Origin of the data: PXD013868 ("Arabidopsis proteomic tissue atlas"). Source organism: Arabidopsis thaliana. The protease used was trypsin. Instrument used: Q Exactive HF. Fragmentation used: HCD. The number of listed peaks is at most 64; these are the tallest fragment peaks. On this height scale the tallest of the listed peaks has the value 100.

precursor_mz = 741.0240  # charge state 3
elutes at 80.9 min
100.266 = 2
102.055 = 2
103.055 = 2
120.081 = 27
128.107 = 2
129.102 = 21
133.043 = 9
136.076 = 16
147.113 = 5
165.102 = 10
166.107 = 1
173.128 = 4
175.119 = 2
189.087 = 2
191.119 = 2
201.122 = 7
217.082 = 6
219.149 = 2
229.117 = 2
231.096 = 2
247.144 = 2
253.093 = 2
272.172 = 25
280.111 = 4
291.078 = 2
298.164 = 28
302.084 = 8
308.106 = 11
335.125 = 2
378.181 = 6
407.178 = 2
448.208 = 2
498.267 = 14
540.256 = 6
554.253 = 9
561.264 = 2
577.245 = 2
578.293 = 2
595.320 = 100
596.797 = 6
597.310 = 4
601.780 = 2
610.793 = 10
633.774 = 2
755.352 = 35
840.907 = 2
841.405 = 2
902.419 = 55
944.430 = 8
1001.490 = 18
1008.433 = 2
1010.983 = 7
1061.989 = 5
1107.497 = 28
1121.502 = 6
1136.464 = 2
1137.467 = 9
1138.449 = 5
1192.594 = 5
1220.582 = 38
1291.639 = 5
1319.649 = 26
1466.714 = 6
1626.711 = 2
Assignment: VTDEVRDEYLVFC(cam)PPEPR
Confidence: 99%
Runners-up: -
Bonds covered: 10 of 17
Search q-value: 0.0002
Labelled peaks: 102.055 [Imm-E], 120.081 [Imm-F], 133.043 [Imm-C(cam)], 136.076 [Imm-Y], 173.128 [a2+], 175.119 [y1+], 189.087 [int. TD-CO], 201.122 [b2+], 217.082 [int. TD], 219.149 [int. VF-CO], 229.117 [int. EV], 247.144 [int. VF], 272.172 [y2+], 280.111 [int. FC(cam)-CO], 298.164 [y5++], 308.106 [int. FC(cam)], 378.181 [y6++], 407.178 [int. VFC(cam)], 498.267 [y4+], 554.253 [b9++], 578.293 [y5-NH3+], 595.320 [y5+], 610.793 [b10++], 755.352 [y6+], 902.419 [y7+], 944.430 [b8+], 1001.490 [y8+], 1010.983 [y16++], 1107.497 [b9+], 1192.594 [a10+], 1220.582 [b10+], 1319.649 [b11+], 1466.714 [b12+]